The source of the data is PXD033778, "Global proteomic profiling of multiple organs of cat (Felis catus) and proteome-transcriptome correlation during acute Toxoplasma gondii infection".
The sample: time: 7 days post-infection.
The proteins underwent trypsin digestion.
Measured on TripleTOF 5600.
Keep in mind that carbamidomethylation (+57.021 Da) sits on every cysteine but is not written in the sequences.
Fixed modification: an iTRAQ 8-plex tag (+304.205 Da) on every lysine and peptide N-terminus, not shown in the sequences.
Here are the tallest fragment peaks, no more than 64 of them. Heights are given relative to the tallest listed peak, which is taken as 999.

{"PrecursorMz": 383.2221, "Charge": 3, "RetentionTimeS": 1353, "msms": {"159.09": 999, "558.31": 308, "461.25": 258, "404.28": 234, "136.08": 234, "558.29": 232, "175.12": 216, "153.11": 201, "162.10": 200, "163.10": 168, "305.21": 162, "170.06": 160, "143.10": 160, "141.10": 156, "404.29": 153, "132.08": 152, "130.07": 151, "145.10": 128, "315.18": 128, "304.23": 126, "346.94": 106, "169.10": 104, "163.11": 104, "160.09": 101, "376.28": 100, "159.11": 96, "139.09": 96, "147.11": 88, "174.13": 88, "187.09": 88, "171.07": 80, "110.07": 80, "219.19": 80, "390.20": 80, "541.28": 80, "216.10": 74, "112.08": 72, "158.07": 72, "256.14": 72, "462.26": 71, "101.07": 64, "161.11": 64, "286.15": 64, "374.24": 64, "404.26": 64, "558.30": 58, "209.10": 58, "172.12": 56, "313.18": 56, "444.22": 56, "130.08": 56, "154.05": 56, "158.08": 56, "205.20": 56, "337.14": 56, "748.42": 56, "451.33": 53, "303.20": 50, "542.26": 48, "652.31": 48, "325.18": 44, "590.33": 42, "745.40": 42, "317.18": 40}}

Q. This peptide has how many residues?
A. 7 residues in total.

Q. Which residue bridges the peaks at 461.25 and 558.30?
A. Delta = 97.05; match: proline (P) (residue mass 97.05).

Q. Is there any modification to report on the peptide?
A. No modification to report.

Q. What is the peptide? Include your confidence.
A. {"VWPASQR": "98%"}

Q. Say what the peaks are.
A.
immonium W	159.09
y1	175.12
y2-NH3	286.15
cleaved tag	305.21
a1	376.28
y3	390.20
b1	404.28
y4-NH3	444.22
y4	461.25
y5-NH3	541.28
y5	558.30

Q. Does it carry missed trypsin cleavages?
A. None present.